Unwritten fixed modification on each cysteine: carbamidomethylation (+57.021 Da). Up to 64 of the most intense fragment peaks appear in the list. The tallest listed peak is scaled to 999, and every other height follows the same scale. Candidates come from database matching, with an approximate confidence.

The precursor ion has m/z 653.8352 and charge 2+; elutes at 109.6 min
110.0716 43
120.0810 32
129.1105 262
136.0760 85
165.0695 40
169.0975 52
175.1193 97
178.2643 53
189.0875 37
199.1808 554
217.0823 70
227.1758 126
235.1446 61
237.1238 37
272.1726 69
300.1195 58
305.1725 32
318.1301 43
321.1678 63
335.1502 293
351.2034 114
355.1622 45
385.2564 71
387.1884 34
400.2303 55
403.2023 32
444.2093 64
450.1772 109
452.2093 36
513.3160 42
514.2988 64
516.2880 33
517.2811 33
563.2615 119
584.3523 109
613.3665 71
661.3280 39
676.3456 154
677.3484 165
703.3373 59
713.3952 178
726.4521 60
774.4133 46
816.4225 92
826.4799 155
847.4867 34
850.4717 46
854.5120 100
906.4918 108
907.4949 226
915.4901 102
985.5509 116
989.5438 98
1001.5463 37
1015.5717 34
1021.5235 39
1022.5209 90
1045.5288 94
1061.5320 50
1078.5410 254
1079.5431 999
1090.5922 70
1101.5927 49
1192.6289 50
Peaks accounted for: 136.0760 (Y immonium); 175.1193 (y1+); 189.0875 (a2+); 217.0823 (b2+); 272.1726 (y2+); 300.1195 (b3-H2O+); 318.1301 (b3+); 400.2303 (y3+); 513.3160 (y4+); 584.3523 (y5+); 713.3952 (y6+); 826.4799 (y7+); 989.5438 (y8+); 1090.5922 (y9+)
Leading candidate: SETYLEALQPR
Confidence in the match: confident, 99%
Also possible: -
Modifications: none | Bonds covered: 9 of 10 | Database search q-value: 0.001

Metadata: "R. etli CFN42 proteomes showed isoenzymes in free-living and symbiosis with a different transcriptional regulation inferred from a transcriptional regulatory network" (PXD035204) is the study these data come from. Sample species: Rhizobium etli CFN 42. The sample: strain: CFN42; material: free-living cells; setting: free-living culture; time: 6 h growth; medium: minimal medium with ammonium chloride and succinate. Proteins were subjected to digestion with trypsin. Mass spectrometer LTQ, fragmentation HCD.